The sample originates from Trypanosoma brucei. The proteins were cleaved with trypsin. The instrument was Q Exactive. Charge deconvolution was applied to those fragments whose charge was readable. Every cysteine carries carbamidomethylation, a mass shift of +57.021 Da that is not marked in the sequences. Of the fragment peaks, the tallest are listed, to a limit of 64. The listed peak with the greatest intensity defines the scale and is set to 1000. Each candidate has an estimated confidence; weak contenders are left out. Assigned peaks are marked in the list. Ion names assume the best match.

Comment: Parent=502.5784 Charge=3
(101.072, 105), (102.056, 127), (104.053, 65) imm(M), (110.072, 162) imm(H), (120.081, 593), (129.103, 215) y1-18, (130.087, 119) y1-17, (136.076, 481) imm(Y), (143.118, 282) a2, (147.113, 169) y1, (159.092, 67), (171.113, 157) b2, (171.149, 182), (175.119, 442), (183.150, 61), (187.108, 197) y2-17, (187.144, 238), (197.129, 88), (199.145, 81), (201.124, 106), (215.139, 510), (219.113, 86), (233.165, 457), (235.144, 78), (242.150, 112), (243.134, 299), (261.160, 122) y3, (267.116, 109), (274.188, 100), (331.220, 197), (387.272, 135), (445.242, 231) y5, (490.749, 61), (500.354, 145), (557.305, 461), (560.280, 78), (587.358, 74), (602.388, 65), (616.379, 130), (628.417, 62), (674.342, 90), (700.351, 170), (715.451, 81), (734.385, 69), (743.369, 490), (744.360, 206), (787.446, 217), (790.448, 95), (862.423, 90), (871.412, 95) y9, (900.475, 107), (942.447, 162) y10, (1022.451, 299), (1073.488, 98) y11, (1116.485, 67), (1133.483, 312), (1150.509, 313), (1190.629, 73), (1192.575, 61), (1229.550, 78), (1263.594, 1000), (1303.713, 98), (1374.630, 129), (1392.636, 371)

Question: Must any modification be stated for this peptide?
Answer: No modification to report.

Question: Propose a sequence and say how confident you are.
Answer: {"GLVYMAAMSHPSGGK": 0.99}